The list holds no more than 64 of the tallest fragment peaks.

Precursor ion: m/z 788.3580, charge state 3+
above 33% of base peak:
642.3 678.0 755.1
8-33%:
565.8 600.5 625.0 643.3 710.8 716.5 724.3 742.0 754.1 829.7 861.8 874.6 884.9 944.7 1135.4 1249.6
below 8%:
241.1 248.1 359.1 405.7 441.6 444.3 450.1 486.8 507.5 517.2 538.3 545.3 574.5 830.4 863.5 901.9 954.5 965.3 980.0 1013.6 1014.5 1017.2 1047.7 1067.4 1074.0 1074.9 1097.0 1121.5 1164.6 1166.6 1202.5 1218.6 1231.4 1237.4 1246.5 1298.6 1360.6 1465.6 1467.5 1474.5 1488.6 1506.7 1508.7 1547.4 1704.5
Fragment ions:
y9++	507.5
y5	545.3
y11++	600.5
y6	642.3
y6 M+1	643.3
y19+++	678.0
y20-H2O+++ or y20-NH3+++	710.8
y20+++	716.5
b14-H2O++	724.3
y21+++	755.1
y15++	829.7
b16++	861.8
y16-H2O++	884.9
y17++	944.7
y9	1013.6
y20++	1074.0
b11	1164.6
b12-NH3	1218.6
b14	1465.6
First choice: TDDGSTEKSKDADDQKPGPSER
Reliability: fairly confident
Error: +0.0 ppm | Share of listed intensity explained: 64% | Residues the ladder does not order: G4-S5, T6-E7, K8-D11, A12-D13, Q15-K16, G18-R22

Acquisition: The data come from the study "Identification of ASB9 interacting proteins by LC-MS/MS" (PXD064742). Sample species: Mus musculus. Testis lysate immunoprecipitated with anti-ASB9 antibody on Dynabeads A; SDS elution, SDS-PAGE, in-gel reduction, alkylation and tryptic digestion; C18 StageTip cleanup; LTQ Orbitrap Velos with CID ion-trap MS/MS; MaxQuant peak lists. Sample details: material: testis lysate; treatment: immunoprecipitation with anti-ASB9 antibody; extract: ASB9 immunoprecipitate, in-gel digest. Digestion enzyme: trypsin. For these measurements the instrument was LTQ Orbitrap Velos. Fragment masses are of low resolution, good to about 0.5 m/z.